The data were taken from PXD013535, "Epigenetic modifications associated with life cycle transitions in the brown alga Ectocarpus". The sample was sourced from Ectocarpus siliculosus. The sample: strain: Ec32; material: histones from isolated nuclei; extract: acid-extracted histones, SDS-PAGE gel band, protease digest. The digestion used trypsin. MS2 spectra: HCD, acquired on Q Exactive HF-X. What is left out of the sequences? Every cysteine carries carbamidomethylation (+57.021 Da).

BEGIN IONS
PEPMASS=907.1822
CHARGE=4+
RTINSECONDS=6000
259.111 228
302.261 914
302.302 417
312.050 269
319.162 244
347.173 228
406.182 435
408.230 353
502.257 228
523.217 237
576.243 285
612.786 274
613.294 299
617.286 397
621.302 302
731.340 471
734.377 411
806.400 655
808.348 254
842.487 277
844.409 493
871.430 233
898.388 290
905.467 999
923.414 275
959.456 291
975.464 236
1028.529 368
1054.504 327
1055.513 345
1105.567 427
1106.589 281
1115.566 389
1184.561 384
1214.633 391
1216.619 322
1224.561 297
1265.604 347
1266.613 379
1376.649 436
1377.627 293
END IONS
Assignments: 319.16 is y3 +DGK; 806.40 is y7; 905.47 is y8 +V; 1105.57 is y10 +TV; 1265.60 is y11 +C; 621.30 is b6; 734.38 is b7 +L; 1224.56 is b12; 612.79 is b12^2+; 1266.61 is y11 isotope
Putative peptide: HTEPGVLSM(ox)ANAGANTNGSQFFLCTVVTSWLDGK, low
Observed mass: 3624.700 Da